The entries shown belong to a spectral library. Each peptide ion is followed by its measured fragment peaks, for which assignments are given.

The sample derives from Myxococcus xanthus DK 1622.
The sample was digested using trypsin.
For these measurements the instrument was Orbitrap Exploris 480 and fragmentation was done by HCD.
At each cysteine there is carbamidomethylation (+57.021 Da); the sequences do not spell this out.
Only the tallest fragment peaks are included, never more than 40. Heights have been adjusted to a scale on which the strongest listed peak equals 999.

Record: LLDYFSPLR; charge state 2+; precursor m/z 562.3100
peak(897.446, 999) y7 | peak(619.357, 276) y5 | peak(679.380, 244) | peak(558.021, 220) | peak(782.440, 198) | peak(342.202, 174) b3 | peak(1010.526, 173) y8 | peak(472.289, 161) y4 | peak(730.352, 149) | peak(310.622, 147)
peak(558.270, 144) | peak(557.775, 132) | peak(895.387, 129) | peak(607.848, 122) | peak(628.236, 113) | peak(880.477, 91) | peak(585.340, 86) | peak(783.430, 86) | peak(792.464, 81) | peak(403.234, 80)
peak(879.470, 79) | peak(500.780, 76) | peak(385.255, 75) y3 | peak(306.161, 62) | peak(837.424, 60) | peak(608.826, 57) | peak(251.104, 56) | peak(805.392, 54) | peak(553.285, 53) | peak(516.318, 52)
peak(554.018, 50) | peak(269.114, 50) | peak(272.176, 50) | peak(675.852, 49) | peak(938.490, 49) | peak(553.774, 49) | peak(672.361, 48) | peak(438.188, 46) | peak(277.153, 45) | peak(274.629, 44)
Conf.: high, 99%

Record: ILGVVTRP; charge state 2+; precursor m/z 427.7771
peak(628.379, 999) y6 | peak(283.144, 376) | peak(769.396, 370) | peak(470.247, 216) | peak(585.274, 215) | peak(741.464, 203) y7 | peak(472.289, 186) y4 | peak(698.358, 175) | peak(311.140, 159) | peak(284.198, 82) b3
peak(349.683, 61) | peak(571.355, 57) y5 | peak(382.177, 56) | peak(543.328, 56) | peak(385.201, 50) | peak(373.220, 48) y3 | peak(498.338, 43) | peak(504.280, 43) | peak(613.367, 40) | peak(716.432, 39)
peak(513.312, 35) | peak(272.171, 35) y2 | peak(578.303, 34) | peak(293.141, 33) | peak(276.167, 32) | peak(617.364, 32) | peak(487.299, 32) | peak(484.326, 31) | peak(627.391, 31) | peak(600.385, 31)
peak(430.242, 31) | peak(312.139, 30) | peak(815.501, 30) | peak(458.737, 29) | peak(605.333, 27) | peak(385.259, 27) | peak(255.147, 26) y2-NH3 | peak(531.327, 26) | peak(752.375, 25) | peak(476.784, 24)
Conf.: high, 99%

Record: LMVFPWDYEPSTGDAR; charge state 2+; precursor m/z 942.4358
peak(1393.604, 999) y12 | peak(344.200, 504) b3 | peak(697.305, 437) y12²⁺ | peak(703.337, 412) y7 | peak(771.338, 236) y13²⁺ isotope | peak(995.442, 217) y9 | peak(770.840, 216) y13²⁺ | peak(1110.469, 205) y10 | peak(1296.544, 177) y11 | peak(1541.668, 141) y13 isotope
peak(1540.672, 135) y13 | peak(832.379, 117) y8 | peak(399.167, 114) int PWD | peak(691.271, 96) int PWDYE | peak(463.275, 84) a4 | peak(284.139, 79) int PW | peak(334.176, 67) | peak(256.144, 67) int PW-CO | peak(491.267, 57) b4 | peak(1106.073, 52)
peak(1639.749, 47) y14 | peak(1640.723, 44) | peak(296.197, 43) | peak(378.187, 40) int MVF | peak(433.246, 39) | peak(1870.873, 38) | peak(1148.459, 38) | peak(935.431, 35) | peak(299.179, 35) | peak(1140.073, 33)
peak(1063.047, 31) | peak(546.235, 30) int FPWD | peak(1027.542, 28) | peak(360.230, 26) | peak(347.179, 26) | peak(688.299, 24) y12-H2O²⁺ | peak(261.160, 24) | peak(997.456, 24) | peak(1105.565, 24) | peak(534.234, 23)
Conf.: high, 99%

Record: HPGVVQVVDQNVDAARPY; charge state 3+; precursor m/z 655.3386
peak(560.278, 999) y5-NH3 | peak(692.337, 628) y6 | peak(659.347, 558) | peak(817.889, 447) | peak(822.412, 385) | peak(717.402, 358) b7 | peak(639.311, 255) | peak(618.337, 224) b6 | peak(816.475, 224) b8 | peak(926.925, 219)
peak(577.309, 211) y5 | peak(1141.502, 207) | peak(791.407, 174) y7 | peak(905.449, 155) y8 | peak(503.259, 148) | peak(760.377, 131) | peak(812.420, 125) | peak(695.856, 125) | peak(683.306, 124) | peak(279.134, 120) y2
peak(918.410, 107) | peak(320.160, 104) | peak(1148.532, 103) y10 | peak(869.379, 96) | peak(359.208, 93) b7²⁺ | peak(665.304, 89) | peak(273.121, 89) | peak(1007.500, 88) | peak(851.382, 87) | peak(506.271, 86) y4
peak(646.323, 85) | peak(1277.615, 84) | peak(1131.510, 83) y10-NH3 | peak(542.272, 82) | peak(309.672, 81) b6²⁺ | peak(931.506, 80) b9 | peak(1173.615, 79) b11 | peak(843.441, 79) b16²⁺ | peak(645.816, 73) | peak(950.472, 72)
Conf.: high, 99%